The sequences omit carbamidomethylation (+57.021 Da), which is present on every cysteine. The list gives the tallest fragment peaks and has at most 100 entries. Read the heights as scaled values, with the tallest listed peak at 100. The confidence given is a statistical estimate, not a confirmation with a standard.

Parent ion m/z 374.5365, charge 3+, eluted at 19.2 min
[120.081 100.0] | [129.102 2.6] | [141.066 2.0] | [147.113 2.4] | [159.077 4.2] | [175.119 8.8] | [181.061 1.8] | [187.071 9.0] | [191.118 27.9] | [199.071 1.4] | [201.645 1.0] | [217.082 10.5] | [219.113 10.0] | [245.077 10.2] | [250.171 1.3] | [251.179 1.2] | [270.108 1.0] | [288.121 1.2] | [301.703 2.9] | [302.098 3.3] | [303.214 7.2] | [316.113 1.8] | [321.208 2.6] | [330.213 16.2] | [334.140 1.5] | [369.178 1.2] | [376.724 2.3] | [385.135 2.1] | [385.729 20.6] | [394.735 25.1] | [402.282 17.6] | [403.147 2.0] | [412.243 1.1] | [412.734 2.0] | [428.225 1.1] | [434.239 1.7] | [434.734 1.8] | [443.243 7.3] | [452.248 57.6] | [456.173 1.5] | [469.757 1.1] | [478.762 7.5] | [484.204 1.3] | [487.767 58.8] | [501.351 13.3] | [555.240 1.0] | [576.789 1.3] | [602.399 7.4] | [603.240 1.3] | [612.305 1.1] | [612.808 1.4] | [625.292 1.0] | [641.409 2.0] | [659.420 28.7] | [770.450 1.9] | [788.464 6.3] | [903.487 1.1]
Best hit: FADEGTVVKR
Confidence: 99%
Calculated monoisotopic mass: 1120.5877 Da; Mass error: -0.0 ppm; Cleavages seen: 9 of 9
Fragment ions: 120.08: imm(F), 141.07: internal GT-H2O, 159.08: internal GT, 175.12: y1+, 187.07: internal AD, 191.12: a2+, 201.65: y3++, 217.08: internal DE-CO, 219.11: b2+, 245.08: internal DE, 251.18: y4++, 270.11: internal EGT-H2O, 288.12: internal EGT, 301.70: y5++, 302.10: internal DEG, 303.21: y2+, 316.11: internal ADE, 321.21: y6-H2O++, 330.21: y6++, 334.14: b3+, 385.73: y7-H2O++, 394.74: y7++, 402.28: y3+, 403.15: internal DEGT, 443.24: y8-H2O++, 452.25: y8++, 478.76: y9-H2O++, 487.77: y9++, 501.35: y4+, 602.40: y5+, 603.24: b6-H2O+, 641.41: y6-H2O+, 659.42: y6+, 770.45: y7-H2O+, 788.46: y7+, 903.49: y8+

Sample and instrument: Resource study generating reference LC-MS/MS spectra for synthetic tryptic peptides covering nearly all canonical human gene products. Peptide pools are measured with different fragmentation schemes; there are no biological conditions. Sample conditions: run type: standard. Method used for fragmentation: HCD. Material: synthetic peptides.